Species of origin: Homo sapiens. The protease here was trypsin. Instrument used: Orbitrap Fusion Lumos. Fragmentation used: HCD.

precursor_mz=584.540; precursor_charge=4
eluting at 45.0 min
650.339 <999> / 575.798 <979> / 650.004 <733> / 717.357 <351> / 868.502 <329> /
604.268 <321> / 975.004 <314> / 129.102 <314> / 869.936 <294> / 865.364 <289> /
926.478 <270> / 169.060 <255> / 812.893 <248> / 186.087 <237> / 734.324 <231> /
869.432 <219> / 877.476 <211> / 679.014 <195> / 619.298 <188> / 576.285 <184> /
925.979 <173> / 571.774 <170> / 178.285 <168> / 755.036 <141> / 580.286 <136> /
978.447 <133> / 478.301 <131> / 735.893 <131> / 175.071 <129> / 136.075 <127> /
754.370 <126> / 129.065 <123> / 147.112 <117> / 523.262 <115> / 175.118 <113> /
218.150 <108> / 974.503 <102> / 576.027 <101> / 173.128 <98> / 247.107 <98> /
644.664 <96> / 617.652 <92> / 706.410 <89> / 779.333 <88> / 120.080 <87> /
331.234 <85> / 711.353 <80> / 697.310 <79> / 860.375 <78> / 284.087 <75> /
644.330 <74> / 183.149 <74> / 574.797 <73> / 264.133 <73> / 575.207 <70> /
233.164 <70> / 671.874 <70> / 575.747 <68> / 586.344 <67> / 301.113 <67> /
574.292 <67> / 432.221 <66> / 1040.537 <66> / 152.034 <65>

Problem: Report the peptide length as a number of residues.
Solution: It contains 20 residues.

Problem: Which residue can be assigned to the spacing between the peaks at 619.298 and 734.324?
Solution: Gap 115.026: aspartate (D), residue mass 115.027.

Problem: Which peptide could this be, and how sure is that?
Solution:
1. GQDSPLLQRPQHLMDQGQMR (99%)

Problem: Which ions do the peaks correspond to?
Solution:
ion	m/z
y1	175.118
y5	619.298
y6	734.324
y7	865.364
y8	978.447
y13²⁺	812.893
y14²⁺	869.432
y15²⁺	925.979
y15³⁺	617.652
y16²⁺	974.503
y16³⁺	650.004
y17³⁺	679.014
y18³⁺	717.357
b2	186.087
b3	301.113
b13²⁺	735.893
b2-NH3	169.060
b3-NH3	284.087
p-NH3⁴⁺	580.286
y16³⁺ 13C	650.339
y14²⁺ 13C	869.936
y15²⁺ 13C	926.478

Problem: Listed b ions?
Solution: b2, b3 and b13.

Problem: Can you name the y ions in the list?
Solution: y1, y5, y6, y7, y8, y13, y14, y15, y16, y17 and y18.

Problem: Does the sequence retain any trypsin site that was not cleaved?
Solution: No, none.

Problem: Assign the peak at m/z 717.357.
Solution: The peak at m/z 717.357 belongs to y18³⁺, i.e. the last 18 residues (DSPLLQRPQHLMDQGQMR), charge 3+.